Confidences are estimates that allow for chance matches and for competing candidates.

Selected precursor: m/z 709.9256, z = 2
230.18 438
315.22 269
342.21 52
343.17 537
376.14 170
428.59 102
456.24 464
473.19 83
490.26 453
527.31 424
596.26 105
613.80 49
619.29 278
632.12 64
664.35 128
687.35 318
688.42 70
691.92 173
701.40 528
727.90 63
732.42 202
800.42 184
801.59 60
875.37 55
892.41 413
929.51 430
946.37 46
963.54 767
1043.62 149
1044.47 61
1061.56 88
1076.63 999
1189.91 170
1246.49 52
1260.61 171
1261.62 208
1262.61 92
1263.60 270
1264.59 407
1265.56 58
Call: [TMT6plex]-IIAC[Carbamidomethyl]LENK[TMT6plex] - 99%
Mods: a TMT 6/10/11-plex tag on the N-terminus, carbamidomethylation on C4 and a TMT 6/10/11-plex tag on K8
Elemental formula: C57[13C]8H113N13[15N]2O17S
Theoretical neutral mass: 1417.8369 Da
Precursor error: -0.2 ppm
Explained intensity: 67%
Bond coverage: 7 of 7
Measured neutral mass: 1417.837 Da
Annotation: a1 = 315.22 | b1 = 343.17 | y1 = 376.14 | b2 = 456.24 | y2-NH3 or y6-H2O++ = 473.19 | y2 = 490.26 | b3 = 527.31 | y3 = 619.29 | b4 = 687.35 | b4 13C = 688.42 | y4 = 732.42 | b5 = 800.42 | b5 13C = 801.59 | y5-NH3 = 875.37 | y5 = 892.41 | b6 = 929.51 | y6-NH3 = 946.37 | y6 = 963.54 | b7 = 1043.62 | b7 13C = 1044.47 | y7 = 1076.63

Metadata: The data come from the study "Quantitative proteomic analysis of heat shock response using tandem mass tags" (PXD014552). The sample under study is from Saccharomyces cerevisiae. Yeast proteome changes during the heat shock response were quantified with TMT 2-plex labelling to assess the precision of peptide-level quantitation using multinotch MS3. Each labelled mix combines two conditions, was fractionated by basic-pH reversed-phase chromatography, and was analysed as a series of fractions; three such experiments were run. Reduction (TCEP), alkylation (iodoacetamide), chloroform-methanol cleanup, trypsin digestion, Sep-Pak desalting, TMT 2-plex labelling, basic-pH C18 fractionation into super-fractions, nano-LC C18 on Orbitrap Fusion/Lumos with CID MS2 ion trap and SPS-HCD MS3 (multinotch). Conditions of this sample: run type: fraction series; method: TMT 2-plex, multinotch SPS-MS3, Orbitrap Fusion; fraction: super-fraction 12. Expect fragment mass errors of up to 0.5 m/z.